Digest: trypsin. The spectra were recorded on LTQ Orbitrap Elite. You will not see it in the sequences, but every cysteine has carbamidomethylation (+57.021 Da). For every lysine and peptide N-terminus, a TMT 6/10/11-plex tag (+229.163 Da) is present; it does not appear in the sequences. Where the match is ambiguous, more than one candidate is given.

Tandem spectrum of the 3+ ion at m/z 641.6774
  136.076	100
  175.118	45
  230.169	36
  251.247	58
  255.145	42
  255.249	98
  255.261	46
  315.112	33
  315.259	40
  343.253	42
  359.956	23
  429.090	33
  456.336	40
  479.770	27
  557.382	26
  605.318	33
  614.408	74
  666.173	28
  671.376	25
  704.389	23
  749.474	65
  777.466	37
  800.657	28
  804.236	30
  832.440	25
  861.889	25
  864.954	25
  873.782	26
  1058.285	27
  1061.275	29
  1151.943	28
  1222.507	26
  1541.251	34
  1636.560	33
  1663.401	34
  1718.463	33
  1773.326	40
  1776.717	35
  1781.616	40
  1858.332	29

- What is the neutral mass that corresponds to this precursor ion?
  Result 1922.010 Da; calc: (m/z − 1.00728) × 3.

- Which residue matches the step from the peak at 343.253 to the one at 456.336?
  With a residue mass of 113.084, leucine or isoleucine (L/I) matches the gap of 113.083.

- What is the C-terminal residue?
  It is arginine (R).

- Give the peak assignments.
    175.118 y_1
  605.318 y_4
  704.389 y_5
  832.440 y_6
  343.253 b_1
  456.336 b_2
  557.382 b_3
  614.408 b_4
  777.466 b_5
  255.145 y_2-17
  315.259 a_1
  749.474 a_5
  315.112 internal PGC
  136.076 imm. Y
  230.169 whole tag

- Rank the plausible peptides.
  LLTGYPGCQVWFPR (prob. 99%)

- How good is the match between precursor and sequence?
  Using the theoretical m/z of 641.6765, one obtains an error of +1.5 ppm.

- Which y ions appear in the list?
  y1, y4, y5 and y6.